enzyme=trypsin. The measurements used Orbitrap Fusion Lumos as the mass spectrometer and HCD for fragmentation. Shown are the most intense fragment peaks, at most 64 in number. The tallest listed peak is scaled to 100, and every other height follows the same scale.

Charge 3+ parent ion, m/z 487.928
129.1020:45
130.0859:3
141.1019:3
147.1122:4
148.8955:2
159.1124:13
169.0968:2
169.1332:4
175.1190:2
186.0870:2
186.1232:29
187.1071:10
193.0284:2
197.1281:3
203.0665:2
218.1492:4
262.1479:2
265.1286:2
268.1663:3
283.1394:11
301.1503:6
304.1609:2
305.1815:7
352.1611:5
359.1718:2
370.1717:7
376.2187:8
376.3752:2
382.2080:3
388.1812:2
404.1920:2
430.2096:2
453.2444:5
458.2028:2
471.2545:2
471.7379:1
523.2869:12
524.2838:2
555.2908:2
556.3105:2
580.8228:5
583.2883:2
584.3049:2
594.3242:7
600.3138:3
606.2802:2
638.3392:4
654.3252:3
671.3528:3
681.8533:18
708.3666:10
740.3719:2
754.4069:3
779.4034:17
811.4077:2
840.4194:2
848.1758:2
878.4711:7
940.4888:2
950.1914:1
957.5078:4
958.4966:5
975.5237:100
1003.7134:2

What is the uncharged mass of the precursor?
1460.762 Da, from (m/z − 1.00728) × 3.

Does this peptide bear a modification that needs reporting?
Modifications to report: none.

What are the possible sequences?
VSDGKPVANAFASAK, almost certain

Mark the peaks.
129.1020 y1-H2O
130.0859 y1-NH3
147.1122 y1
159.1124 a2
169.0968 b2-H2O
169.1332 int(PV-CO)
186.0870 int(AN)
186.1232 int(GK)
187.1071 b2
197.1281 int(PV)
203.0665 int(SD)
218.1492 y2
262.1479 y5++
268.1663 int(PVA)
301.1503 int(DGK)
305.1815 y3
376.2187 y4
382.2080 int(PVAN)
388.1812 int(SDGK)
404.1920 int(ANAF)
453.2444 int(PVANA)
523.2869 y5
556.3105 a6
580.8228 y12++
584.3049 b6
594.3242 y6
600.3138 int(PVANAF)
638.3392 y13++
681.8533 y14++
708.3666 y7
754.4069 b8
779.4034 y8
878.4711 y9
957.5078 y10-H2O
958.4966 y10-NH3
975.5237 y10

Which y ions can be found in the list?
y1, y2, y3, y4, y5, y6, y7, y8, y9, y10, y12, y13 and y14.

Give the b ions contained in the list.
b2, b6 and b8.